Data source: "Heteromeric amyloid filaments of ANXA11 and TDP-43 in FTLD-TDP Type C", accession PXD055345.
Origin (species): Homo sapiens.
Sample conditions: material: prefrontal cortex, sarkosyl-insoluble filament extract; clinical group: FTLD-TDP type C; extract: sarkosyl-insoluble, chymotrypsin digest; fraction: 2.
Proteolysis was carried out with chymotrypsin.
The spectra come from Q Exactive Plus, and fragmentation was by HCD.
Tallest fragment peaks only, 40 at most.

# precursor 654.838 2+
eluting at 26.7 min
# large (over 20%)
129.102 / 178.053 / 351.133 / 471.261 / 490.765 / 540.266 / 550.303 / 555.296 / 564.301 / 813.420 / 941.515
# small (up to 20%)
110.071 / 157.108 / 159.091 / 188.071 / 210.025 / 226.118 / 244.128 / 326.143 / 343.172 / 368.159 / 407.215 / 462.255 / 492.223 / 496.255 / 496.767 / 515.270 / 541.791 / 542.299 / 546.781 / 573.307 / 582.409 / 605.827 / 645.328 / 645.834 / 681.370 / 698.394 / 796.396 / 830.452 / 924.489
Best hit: RQGKVEDKWY, highly likely, 90%
Modified residues: none
Elemental formula: C59H89N17O17
Intensity explained: 52%
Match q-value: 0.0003
Protein match: Toll-interacting protein (TOLLIP, Q9H0E2)
Protein's organism: Homo sapiens
Neutral mass: 1307.661 Da
Residues whose order the peaks leave open: R1-E6
Peaks accounted for: y2 368.159; y3 496.255; b6 698.394; b7 813.420; b7 2+ 407.215; b8 941.515; b8 2+ 471.261; b9 2+ 564.301; b6-NH3 681.370; b7-NH3 796.396; b8-NH3 924.489; b8-H2O 2+ 462.255; b9-H2O 2+ 555.296; parent-H2O 2+ 645.834; DK internal 244.128; imm W 159.091